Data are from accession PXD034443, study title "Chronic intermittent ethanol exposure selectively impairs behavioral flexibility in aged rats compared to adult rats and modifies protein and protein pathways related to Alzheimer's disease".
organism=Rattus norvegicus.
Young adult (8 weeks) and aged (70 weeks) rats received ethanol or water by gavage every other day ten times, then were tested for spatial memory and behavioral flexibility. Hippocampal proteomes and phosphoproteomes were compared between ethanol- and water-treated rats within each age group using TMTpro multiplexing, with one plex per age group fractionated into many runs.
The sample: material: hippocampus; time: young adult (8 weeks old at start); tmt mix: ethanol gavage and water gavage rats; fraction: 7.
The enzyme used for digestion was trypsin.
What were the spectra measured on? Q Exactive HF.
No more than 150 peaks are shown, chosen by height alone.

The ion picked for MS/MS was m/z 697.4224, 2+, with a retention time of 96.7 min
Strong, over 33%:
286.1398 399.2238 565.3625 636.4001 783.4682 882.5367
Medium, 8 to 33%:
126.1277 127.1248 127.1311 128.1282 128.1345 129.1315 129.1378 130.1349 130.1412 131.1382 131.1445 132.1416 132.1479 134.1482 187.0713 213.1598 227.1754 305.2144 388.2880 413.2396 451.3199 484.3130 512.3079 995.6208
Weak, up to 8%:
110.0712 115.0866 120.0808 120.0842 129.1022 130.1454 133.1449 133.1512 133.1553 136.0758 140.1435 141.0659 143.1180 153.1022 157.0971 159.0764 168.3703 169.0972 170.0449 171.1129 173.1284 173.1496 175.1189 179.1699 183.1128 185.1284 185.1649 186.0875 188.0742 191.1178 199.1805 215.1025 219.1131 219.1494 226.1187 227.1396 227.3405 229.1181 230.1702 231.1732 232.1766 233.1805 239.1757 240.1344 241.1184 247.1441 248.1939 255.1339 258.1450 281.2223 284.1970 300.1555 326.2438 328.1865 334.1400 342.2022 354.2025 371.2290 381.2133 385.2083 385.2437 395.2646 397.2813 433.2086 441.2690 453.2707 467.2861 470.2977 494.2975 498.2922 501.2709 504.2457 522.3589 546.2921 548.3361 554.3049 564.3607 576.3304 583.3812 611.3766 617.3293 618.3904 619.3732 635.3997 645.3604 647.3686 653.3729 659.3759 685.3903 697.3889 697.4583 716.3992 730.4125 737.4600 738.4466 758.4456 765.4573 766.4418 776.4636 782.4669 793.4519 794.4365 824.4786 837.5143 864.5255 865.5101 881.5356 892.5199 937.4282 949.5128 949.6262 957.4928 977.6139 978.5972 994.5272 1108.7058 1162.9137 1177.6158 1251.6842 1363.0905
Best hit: DAVLLVFANK(+304.21) (very strong, 99%)
Mods: a TMTpro tag on K10
Calculated mass: 1392.8301 Da
Precursor error: +0.1 ppm
Share of listed intensity explained: 86%
Bond coverage: 8 of 9
Measured neutral mass: 1392.830 Da
Fragment annotation:
120.08	imm F
126.13	tag reporter
127.12	tag reporter
127.13	tag reporter
128.13	tag reporter
128.13	tag reporter
129.13	tag reporter
129.14	tag reporter
130.13	tag reporter
130.14	tag reporter
130.15	tag reporter
131.14	tag reporter
131.14	tag reporter
132.14	tag reporter
132.15	tag reporter
133.14	tag reporter
133.15	tag reporter
133.16	tag reporter
134.15	tag reporter
143.12	int AV-CO
159.08	a2
171.11	int AV
185.16	int VL-CO
186.09	int AN
187.07	b2
188.07	b2+i
191.12	int FA-CO
199.18	int LL-CO
213.16	int VL
219.11	int FA
219.15	int VF-CO
227.18	int LL
247.14	int VF
258.15	a3
284.20	int AVL
286.14	b3
305.21	tag ion
326.24	int VLL
371.23	a4
381.21	b4-H2O
397.28	int AVLL
399.22	b4
451.32	y1
484.31	a5
494.30	b5-H2O
512.31	b5
548.34	y2-NH3
565.36	y2
583.38	a6
611.38	b6
618.39	y3-H2O
619.37	y3-NH3
636.40	y3
758.45	b7
765.46	y4-H2O
766.44	y4-NH3
783.47	y4
865.51	y5-NH3
882.54	y5
978.60	y6-NH3
995.62	y6
1108.71	y7